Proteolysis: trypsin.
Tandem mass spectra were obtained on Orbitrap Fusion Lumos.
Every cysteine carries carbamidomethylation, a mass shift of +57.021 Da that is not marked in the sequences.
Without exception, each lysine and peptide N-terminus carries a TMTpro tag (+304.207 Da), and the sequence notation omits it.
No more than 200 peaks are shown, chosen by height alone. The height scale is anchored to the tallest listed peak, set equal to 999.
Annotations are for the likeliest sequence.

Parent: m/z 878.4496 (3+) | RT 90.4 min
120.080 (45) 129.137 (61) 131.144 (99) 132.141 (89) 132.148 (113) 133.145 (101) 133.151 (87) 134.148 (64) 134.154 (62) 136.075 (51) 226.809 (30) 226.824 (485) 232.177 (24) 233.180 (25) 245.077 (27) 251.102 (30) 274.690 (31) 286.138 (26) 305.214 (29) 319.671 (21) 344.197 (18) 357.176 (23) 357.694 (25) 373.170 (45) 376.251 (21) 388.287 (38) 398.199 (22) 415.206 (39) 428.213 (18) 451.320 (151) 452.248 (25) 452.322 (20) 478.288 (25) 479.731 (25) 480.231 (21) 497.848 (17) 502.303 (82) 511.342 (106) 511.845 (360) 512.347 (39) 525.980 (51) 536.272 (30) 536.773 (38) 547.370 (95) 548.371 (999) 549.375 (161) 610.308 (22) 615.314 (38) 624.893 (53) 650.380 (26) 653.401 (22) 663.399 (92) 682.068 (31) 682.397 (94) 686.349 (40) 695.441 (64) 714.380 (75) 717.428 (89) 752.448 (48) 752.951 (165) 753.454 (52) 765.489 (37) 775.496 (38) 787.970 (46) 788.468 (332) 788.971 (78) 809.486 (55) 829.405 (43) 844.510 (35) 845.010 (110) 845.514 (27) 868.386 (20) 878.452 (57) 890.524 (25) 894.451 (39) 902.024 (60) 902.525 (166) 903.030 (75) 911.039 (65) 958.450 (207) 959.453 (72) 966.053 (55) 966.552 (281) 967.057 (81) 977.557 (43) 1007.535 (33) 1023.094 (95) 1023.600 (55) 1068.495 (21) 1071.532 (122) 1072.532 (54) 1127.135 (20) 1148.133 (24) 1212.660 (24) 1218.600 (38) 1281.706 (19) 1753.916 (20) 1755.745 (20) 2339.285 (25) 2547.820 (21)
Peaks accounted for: 120.080 is immonium F | 129.137 is reporter ion | 131.144 is reporter ion | 132.141 is reporter ion | 132.148 is reporter ion | 133.145 is reporter ion | 133.151 is reporter ion | 134.148 is reporter ion | 134.154 is reporter ion | 136.075 is immonium Y | 274.690 is y2++ | 286.138 is int. GLD | 305.214 is intact tag | 373.170 is int. SGLD | 451.320 is y1 | 452.248 is b1 | 452.322 is y1 iso1 | 548.371 is y2 | 549.375 is y2 iso1 | 615.314 is b2 | 650.380 is b3-CH4SO | 695.441 is y3 | 714.380 is b3 | 809.486 is y4 | 829.405 is b4 | 878.452 is parent+++ | 894.451 is b5-CH4SO | 958.450 is b5 | 959.453 is b5 iso1 | 1007.535 is b6-CH4SO | 1071.532 is b6 | 1072.532 is b6 iso1 | 1218.600 is b7
ID: M(ox)YVDEIFSGLDYANFPK
Chance of being right: 99%
PTMs: oxidation on M1; Molecular formula: C110[13C]14H183N21[15N]4O35S; Mass error: -4.2 ppm; Cleavages seen: 11 of 16; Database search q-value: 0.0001